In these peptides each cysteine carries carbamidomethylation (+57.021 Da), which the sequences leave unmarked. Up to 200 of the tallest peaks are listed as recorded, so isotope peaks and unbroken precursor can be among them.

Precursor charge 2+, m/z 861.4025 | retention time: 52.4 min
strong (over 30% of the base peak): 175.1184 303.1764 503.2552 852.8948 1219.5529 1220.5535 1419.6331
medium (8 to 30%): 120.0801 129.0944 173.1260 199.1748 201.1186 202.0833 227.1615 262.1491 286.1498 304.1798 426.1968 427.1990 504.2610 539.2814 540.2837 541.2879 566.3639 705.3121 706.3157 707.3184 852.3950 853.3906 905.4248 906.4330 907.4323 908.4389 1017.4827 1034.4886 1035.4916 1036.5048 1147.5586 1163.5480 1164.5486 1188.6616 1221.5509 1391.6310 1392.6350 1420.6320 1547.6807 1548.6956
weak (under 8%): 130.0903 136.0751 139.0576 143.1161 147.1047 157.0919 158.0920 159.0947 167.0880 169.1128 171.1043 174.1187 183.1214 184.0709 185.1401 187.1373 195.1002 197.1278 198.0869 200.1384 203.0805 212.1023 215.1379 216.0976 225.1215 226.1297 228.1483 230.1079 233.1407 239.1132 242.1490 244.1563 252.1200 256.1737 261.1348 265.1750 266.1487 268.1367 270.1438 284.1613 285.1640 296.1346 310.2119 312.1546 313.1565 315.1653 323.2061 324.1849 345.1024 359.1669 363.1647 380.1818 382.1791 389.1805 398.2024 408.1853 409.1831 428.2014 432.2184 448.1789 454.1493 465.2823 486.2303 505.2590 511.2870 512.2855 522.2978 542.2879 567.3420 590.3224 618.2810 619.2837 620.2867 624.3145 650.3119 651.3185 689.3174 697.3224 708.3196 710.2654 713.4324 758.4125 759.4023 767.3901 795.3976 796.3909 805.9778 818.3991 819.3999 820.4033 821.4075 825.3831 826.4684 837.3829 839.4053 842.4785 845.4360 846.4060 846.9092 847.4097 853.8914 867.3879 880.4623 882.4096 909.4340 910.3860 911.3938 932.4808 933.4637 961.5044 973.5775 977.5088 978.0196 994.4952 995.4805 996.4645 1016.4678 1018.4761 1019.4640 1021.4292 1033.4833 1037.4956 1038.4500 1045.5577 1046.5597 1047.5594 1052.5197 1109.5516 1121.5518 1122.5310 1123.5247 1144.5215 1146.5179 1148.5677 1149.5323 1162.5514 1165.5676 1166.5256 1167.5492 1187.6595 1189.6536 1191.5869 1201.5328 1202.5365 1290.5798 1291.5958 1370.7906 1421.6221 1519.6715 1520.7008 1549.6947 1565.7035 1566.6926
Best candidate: [Formyl]-QCSSLQTAISDAEQR (0.85)
Mass error: +12.7 ppm; Share of listed intensity explained: 27%; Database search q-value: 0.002; From protein: Keratin, type II cytoskeletal 75 (Krt75, Q8BGZ7); Organism: Mus musculus
Peaks accounted for: 158.0920 y(1)-NH3, 175.1184 y(1), 285.1640 y(2)-H2O, 286.1498 y(2)-NH3, 303.1764 y(2), 304.1798 y(2) isotope, 432.2184 y(3), 486.2303 y(4)-NH3, 503.2552 y(4), 504.2610 y(4) isotope, 618.2810 y(5), 705.3121 y(6), 818.3991 y(7), 819.3999 y(7) isotope, 820.4033 y(7) 2nd isotope, 821.4075 y(7) 3rd isotope, 852.3950 p-H2O++, 852.8948 p-H2O++ isotope, 853.3906 p-H2O++ 2nd isotope, 853.8914 p-H2O++ 3rd isotope, 1519.6715 a(14), 1547.6807 b(14), 1548.6956 y(14)-NH3, 1549.6947 y(14)-NH3 isotope, 1565.7035 y(14)

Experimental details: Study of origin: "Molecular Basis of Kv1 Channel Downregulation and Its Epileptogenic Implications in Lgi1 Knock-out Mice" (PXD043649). The sample was taken from Mus musculus. Sample conditions: extract: anti-Kv1.2 immunoprecipitate (CHAPS-solubilised). Proteins were cut into peptides with trypsin. Mass spectrometer used: Q Exactive.